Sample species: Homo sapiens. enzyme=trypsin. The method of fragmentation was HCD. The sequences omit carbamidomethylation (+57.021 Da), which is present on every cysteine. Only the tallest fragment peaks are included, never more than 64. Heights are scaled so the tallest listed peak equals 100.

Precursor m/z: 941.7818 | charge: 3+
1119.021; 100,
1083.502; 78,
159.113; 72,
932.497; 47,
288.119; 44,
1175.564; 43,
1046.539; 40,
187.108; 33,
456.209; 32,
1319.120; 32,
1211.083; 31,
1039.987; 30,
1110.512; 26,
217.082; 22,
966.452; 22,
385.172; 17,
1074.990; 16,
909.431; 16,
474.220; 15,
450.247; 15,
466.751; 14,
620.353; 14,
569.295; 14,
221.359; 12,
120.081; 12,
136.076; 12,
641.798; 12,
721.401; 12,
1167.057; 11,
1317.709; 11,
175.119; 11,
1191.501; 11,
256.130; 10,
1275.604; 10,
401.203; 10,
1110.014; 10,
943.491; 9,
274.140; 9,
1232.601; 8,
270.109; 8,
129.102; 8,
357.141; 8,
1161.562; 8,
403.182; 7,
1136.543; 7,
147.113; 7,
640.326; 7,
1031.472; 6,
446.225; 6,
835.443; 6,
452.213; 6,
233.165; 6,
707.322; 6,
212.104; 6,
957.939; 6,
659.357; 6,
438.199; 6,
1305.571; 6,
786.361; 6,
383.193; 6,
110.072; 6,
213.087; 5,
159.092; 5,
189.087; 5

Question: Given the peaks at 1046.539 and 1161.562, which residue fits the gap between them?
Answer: The observed gap, 115.023, agrees with the residue mass of aspartate (D), 115.027.

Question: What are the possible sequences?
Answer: SVSEALASFNGNREEADNPNTGIGAFR
Conf.: secure
Close rivals: nothing close

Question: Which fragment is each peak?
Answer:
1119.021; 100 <y21++>,
1083.502; 78 <y20++>,
159.113; 72 <a2>,
932.497; 47 <y9>,
288.119; 44 <int. SEA>,
1175.564; 43 <y22++>,
1046.539; 40 <y10>,
187.108; 33 <b2>,
456.209; 32 <b5-H2O>,
1319.120; 32 <y25++>,
1211.083; 31 <y23++>,
1039.987; 30 <y19++>,
1110.512; 26 <y21-NH3++>,
217.082; 22 <int. SE>,
966.452; 22 <y18++>,
385.172; 17 <b4-H2O>,
1074.990; 16 <y20-NH3++>,
909.431; 16 <y17++>,
474.220; 15 <b5>,
450.247; 15 <y4>,
466.751; 14 <y9++>,
620.353; 14 <y6>,
569.295; 14 <b6-H2O>,
221.359; 12 <?>,
120.081; 12 <imm F>,
136.076; 12 <?>,
641.798; 12 <?>,
721.401; 12 <y7>,
1167.057; 11 <y22-NH3++>,
1317.709; 11 <?>,
175.119; 11 <y1>,
1191.501; 11 <?>,
256.130; 10 <b3-H2O>,
1275.604; 10 <y24++>,
401.203; 10 <int. SEAL>,
1110.014; 10 <y21-H2O++>,
943.491; 9 <?>,
274.140; 9 <b3>,
1232.601; 8 <y12>,
270.109; 8 <int. SEA-H2O>,
129.102; 8 <?>,
357.141; 8 <?>,
1161.562; 8 <y11>,
403.182; 7 <b4>,
1136.543; 7 <?>,
147.113; 7 <?>,
640.326; 7 <b7-H2O>,
1031.472; 6 <y19-NH3++>,
446.225; 6 <a5>,
835.443; 6 <y8>,
452.213; 6 <?>,
233.165; 6 <?>,
707.322; 6 <?>,
212.104; 6 <int. NP>,
957.939; 6 <y18-NH3++>,
659.357; 6 <?>,
438.199; 6 <?>,
1305.571; 6 <?>,
786.361; 6 <?>,
383.193; 6 <?>,
110.072; 6 <?>,
213.087; 5 <?>,
159.092; 5 <?>,
189.087; 5 <int. SE-CO>

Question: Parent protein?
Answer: LIX1-like protein (LIX1L, Q8IVB5), residues 190 to 216.